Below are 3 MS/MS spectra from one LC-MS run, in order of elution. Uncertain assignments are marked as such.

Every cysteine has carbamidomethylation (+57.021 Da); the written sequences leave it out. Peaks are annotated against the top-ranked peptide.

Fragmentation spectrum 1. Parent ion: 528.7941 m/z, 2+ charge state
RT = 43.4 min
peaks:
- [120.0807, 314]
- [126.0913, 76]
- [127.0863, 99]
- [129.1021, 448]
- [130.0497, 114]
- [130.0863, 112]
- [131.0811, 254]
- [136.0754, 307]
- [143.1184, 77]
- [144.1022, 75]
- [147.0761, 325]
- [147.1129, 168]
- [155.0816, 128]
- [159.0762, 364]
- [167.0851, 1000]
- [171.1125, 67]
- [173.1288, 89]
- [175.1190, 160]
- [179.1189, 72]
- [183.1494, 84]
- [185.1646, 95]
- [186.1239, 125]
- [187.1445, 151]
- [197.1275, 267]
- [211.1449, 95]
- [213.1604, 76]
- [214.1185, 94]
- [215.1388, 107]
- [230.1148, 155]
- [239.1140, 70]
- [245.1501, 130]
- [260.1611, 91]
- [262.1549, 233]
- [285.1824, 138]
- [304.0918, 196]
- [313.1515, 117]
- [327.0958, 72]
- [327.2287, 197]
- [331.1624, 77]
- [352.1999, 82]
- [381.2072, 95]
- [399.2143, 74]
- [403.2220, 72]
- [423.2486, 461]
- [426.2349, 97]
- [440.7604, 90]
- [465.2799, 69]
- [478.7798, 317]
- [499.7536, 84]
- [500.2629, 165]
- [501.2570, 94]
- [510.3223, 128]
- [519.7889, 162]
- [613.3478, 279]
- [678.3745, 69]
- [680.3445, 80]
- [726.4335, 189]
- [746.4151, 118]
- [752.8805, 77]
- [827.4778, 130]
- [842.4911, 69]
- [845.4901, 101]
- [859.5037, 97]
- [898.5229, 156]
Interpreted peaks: 175.1190 is y1+ +R, 613.3478 is y5+, 726.4335 is y6+ +I, 827.4778 is y7+ +T, 898.5229 is y8+ +A, 159.0762 is b2+ +AS, 230.1148 is b3+ +A, 331.1624 is b4+ +T, 440.7604 is y8-H2O++, 313.1515 is b4-H2O+, 426.2349 is b5-H2O+, 131.0811 is a2+, 519.7889 is p-H2O++
Top hit: ASATIRGPQR
Est. probability: 0.45

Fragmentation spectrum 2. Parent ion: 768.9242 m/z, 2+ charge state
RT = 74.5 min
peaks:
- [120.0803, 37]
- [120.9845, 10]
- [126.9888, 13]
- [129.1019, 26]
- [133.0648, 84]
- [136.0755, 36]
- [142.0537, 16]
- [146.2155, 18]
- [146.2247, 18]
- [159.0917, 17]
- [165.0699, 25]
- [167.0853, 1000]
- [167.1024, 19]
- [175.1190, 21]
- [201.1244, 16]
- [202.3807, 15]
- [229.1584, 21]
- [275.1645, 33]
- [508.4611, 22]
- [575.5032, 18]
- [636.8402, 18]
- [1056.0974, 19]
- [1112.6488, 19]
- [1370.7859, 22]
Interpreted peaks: none made
Top hit: no reliable match

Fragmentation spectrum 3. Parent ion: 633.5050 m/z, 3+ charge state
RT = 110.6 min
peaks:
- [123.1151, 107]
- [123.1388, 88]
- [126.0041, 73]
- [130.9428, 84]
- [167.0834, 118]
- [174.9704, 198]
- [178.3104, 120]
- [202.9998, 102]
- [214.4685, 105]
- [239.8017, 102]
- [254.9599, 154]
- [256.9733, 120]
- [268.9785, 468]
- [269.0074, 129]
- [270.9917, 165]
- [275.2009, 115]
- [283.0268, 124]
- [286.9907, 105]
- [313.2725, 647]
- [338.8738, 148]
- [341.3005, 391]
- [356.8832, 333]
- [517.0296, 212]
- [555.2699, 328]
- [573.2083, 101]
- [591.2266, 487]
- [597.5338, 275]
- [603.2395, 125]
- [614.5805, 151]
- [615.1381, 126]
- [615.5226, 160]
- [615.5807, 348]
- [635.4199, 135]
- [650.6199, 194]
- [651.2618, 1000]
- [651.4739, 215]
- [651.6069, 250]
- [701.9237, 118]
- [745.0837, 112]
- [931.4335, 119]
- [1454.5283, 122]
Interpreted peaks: none made
Top hit: no confident match

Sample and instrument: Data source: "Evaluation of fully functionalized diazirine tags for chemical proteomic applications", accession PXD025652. This one is from Homo sapiens. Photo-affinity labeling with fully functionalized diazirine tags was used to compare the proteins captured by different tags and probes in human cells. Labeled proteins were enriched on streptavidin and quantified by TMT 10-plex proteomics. Proteolytic enzyme: trypsin. Instrument: Orbitrap Fusion Lumos, HCD.